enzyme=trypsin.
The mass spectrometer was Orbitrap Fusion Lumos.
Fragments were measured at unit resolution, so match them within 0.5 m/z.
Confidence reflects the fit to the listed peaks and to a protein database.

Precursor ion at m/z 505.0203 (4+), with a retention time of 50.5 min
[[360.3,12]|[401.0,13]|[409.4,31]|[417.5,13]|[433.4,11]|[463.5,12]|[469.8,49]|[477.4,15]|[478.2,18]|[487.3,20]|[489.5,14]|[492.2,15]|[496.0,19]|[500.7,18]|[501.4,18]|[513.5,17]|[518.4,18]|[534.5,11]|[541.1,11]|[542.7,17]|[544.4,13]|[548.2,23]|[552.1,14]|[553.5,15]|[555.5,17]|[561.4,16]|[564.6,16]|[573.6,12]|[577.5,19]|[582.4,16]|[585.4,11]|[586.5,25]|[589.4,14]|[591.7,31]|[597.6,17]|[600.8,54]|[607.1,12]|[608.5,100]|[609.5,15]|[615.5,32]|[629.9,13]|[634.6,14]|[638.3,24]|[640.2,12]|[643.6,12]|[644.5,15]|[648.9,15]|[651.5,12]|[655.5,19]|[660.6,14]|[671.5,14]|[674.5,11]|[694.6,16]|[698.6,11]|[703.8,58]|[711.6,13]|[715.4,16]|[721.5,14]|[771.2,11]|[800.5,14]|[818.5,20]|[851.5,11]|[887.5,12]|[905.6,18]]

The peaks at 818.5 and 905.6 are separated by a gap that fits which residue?
The residue matching the gap of 87.1 is serine (S), residue mass 87.0.

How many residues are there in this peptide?
19 residues long.

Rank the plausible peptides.
  SSSSKSSSFKVSPLTFNVK (confidence 99%)

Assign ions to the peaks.
y3 at 360.3, b5 at 477.4, b17^3 or b12-H2O^2 at 591.7, y5 at 608.5, y5 13C at 609.5, y17^3 at 615.5, b13^2 at 648.9, b7 at 651.5, y6 at 721.5, y14^2 at 771.2, y7 at 818.5, y8 at 905.6

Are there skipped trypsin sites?
Count: 2. Location: after K5 and K10.

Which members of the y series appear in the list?
y3, y5, y6, y7, y8, y14 and y17.